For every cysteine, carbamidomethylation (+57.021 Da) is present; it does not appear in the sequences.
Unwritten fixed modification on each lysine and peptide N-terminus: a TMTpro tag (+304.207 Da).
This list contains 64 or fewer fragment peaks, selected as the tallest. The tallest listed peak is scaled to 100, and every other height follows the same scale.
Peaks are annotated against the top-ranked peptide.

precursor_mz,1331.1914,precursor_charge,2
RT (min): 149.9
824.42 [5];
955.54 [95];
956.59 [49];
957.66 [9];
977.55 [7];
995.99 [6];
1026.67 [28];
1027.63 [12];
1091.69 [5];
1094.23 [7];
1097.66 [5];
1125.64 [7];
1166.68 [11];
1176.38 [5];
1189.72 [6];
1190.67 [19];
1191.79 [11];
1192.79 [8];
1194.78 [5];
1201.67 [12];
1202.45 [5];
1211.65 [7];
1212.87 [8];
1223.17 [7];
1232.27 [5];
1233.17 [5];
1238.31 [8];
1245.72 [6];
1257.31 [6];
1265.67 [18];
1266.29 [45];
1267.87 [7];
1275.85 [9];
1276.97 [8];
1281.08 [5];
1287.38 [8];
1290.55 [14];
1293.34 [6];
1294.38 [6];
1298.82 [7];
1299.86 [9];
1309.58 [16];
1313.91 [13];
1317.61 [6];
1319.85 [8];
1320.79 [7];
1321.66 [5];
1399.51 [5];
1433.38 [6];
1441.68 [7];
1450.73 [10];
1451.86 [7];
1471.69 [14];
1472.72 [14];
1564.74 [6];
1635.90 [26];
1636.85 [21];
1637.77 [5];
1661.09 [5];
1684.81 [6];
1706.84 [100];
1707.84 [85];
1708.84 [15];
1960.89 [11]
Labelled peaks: 955.54 y9, 1026.67 y10 +A, 1097.66 y11 +A, 1211.65 y12 +N, 1471.69 y14 +EM, 1684.81 y16 +NV, 977.55 b7, 1091.69 b8 +N, 1190.67 b9 +V, 1450.73 b11 +EM, 1564.74 b12 +N, 1635.90 b13 +A, 1706.84 b14 +A, 956.59 y9 isotope, 1027.63 y10 isotope, 1191.79 b9 isotope, 1451.86 b11 isotope, 1472.72 y14 isotope, 1636.85 b13 isotope, 1707.84 b14 isotope
What it could be:
1. NVSTGDVNVEMNAAPGVDLTQLL: fairly confident, 90%
Calculated mass: 2660.3652 Da
Mass error: +1.1 ppm
Bond coverage: 7 of 22
Protein: Keratin, type I cytoskeletal 10 (KRT10, P13645)
Observed mass: 2660.368 Da

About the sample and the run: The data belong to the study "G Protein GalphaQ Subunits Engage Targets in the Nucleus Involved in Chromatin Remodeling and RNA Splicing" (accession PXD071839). The material is from Homo sapiens. Sample details: strain: HEK293A; material: cells; extract: streptavidin pulldown of biotinylated proteins; multiplexed conditions: Galphaq(Q209L)-TurboID, Galphaq(wild type)-TurboID, TurboID-CaaX control. The digesting enzyme was trypsin. Note that the data were acquired on Orbitrap Fusion with CID fragmentation. The fragment scans are low resolution (about ±0.5 m/z).